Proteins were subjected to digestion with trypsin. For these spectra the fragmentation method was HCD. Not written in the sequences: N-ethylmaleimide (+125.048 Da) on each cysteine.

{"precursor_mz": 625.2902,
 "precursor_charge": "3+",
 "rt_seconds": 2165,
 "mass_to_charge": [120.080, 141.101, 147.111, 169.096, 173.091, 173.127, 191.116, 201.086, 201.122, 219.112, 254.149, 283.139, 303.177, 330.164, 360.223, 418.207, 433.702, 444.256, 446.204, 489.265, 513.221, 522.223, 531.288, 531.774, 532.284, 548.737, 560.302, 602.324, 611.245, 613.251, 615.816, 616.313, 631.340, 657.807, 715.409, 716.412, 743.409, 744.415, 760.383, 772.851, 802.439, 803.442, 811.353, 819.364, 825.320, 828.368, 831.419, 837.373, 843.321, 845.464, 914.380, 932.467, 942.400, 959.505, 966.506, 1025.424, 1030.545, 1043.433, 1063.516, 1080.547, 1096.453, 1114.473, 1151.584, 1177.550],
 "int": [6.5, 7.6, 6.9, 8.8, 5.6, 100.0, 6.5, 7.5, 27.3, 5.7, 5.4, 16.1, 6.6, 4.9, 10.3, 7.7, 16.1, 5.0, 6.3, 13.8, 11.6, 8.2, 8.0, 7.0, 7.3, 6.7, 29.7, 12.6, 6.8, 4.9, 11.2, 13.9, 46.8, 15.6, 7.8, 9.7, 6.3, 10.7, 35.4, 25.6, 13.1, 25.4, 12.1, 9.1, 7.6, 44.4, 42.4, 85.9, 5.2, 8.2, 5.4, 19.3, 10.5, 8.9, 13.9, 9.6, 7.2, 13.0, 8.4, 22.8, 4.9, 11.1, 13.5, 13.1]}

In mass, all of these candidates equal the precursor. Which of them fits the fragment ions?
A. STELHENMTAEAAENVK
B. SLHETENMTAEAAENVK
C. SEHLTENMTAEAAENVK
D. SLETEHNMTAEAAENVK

D fits best. Matched b and y ions by option: 15 for A, 17 for B, 15 for C and 20 for D.

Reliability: very high, 99%
What each peak is:
147.111,y1
173.091,int(TA)
173.127,a2
201.086,int(AE)
201.122,b2
330.164,b3
360.223,y3
489.265,y4
513.221,b9-H2O^2
522.223,b9^2
548.737,b10-H2O^2
560.302,y5
613.251,b11-H2O^2
631.340,y6
657.807,y12^2
760.383,y7
772.851,y14^2
811.353,b7
828.368,y15-H2O^2
831.419,y8
837.373,y15^2
932.467,y9
942.400,b8
1025.424,b9-H2O
1043.433,b9
1063.516,y10
1114.473,b10
1177.550,y11